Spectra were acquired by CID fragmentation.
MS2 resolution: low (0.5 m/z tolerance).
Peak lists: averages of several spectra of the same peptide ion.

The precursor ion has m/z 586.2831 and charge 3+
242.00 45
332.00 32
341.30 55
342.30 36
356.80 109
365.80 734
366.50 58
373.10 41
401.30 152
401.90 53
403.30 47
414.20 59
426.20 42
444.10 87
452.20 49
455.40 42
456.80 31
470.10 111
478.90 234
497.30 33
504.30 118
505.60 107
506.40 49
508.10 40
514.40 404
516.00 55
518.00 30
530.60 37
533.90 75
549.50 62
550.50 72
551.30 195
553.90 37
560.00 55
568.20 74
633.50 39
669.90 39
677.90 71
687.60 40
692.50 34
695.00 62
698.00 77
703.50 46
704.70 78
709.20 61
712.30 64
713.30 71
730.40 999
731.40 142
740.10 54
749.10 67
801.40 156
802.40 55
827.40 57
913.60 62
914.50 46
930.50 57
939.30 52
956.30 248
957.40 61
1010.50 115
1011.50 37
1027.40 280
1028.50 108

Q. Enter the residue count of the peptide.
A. A total of 16 residues.

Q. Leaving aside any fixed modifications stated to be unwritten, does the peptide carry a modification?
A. No modifications to list.

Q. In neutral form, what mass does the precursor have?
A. It is 1755.827 Da, since (m/z − 1.00728) × 3 gives that value.

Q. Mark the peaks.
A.
y4: 403.30
y5 +T: 504.30
y7 +PE: 730.40
y7²⁺: 365.80
y8 +A: 801.40
y8²⁺: 401.30
y9 +E: 930.50
b2 +IQ: 242.00
b3 +V: 341.30
b7: 827.40
b8 +E: 956.30
b8²⁺: 478.90
b9 +A: 1027.40
b9²⁺: 514.40
y7-H2O: 712.30
b9-NH3: 1010.50
b9-H2O²⁺ or b9-NH3²⁺: 505.60
y7 isotope: 731.40
y8 isotope: 802.40
b8 isotope: 957.40
b9-NH3 isotope: 1011.50
b9 isotope: 1028.50

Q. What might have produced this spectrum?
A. IQVNENEEAPETAANK, probability 99%

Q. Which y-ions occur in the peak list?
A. y4, y5, y7, y8 and y9.

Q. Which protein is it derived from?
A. Ubiquitin-activating enzyme E1 1 (ptr3, O94609), residues 767 to 782.